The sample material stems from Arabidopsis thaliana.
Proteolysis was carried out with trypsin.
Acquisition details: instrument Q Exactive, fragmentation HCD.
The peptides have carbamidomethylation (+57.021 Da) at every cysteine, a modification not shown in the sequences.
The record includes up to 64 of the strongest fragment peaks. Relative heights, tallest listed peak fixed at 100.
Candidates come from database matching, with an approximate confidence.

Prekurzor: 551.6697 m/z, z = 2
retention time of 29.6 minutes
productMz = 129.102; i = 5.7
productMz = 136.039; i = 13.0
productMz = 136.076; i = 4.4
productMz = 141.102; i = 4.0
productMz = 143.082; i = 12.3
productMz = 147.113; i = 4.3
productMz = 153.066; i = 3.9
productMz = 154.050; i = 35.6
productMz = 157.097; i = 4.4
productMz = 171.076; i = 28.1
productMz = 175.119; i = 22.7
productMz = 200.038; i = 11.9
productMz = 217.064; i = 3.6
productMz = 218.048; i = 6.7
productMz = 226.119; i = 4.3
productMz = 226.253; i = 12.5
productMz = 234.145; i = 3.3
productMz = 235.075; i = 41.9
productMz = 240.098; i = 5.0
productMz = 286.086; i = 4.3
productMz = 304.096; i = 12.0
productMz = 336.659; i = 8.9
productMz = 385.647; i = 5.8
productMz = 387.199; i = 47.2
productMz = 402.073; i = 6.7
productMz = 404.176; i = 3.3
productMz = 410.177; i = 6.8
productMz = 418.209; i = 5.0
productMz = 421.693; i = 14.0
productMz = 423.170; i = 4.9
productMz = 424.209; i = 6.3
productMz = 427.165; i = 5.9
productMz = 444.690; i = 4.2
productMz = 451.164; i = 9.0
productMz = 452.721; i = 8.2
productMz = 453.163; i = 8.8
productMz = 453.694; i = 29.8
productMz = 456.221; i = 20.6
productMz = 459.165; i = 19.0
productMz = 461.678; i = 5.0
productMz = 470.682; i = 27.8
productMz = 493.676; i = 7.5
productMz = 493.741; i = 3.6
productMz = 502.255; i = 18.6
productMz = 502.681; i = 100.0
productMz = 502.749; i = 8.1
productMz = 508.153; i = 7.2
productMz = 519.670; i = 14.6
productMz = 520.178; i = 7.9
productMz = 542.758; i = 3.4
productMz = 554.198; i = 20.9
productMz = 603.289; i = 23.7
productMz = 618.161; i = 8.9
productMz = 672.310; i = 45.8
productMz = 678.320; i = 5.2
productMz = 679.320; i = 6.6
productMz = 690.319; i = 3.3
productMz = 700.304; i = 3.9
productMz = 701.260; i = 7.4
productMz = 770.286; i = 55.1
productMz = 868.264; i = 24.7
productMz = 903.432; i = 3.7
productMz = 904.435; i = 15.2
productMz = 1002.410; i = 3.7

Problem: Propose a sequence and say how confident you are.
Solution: {"SM(+15.99)S(+79.97)FS(+79.97)PDR": "99%"}

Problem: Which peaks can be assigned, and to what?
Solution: 502.681 (precursor-H3PO4(2+)) | 770.286 (y_6-H3PO4) | 387.199 (y_3) | 235.075 (b_2) | 171.076 (b_2-CH4SO) | 868.264 (y_6) | 603.289 (y_5-H3PO4) | 175.119 (y_1) | 554.198 (y_4) | 456.221 (y_4-H3PO4) | 459.165 (y_7-H3PO4(2+)) | 519.670 (precursor-CH4SO(2+)) | 304.096 (b_3-H3PO4) | 451.164 (b_4-H3PO4) | 618.161 (b_5-H3PO4) | 701.260 (y_5) | 508.153 (y_7(2+)) | 402.073 (b_3) | 385.647 (y_6-H3PO4(2+)) | 217.064 (b_2-H2O)

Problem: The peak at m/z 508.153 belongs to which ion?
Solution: m/z 508.153 is assigned as y_7(2+), that is, the last 7 residues (MSFSPDR), charge 2+.

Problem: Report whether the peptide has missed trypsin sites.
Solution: It has none.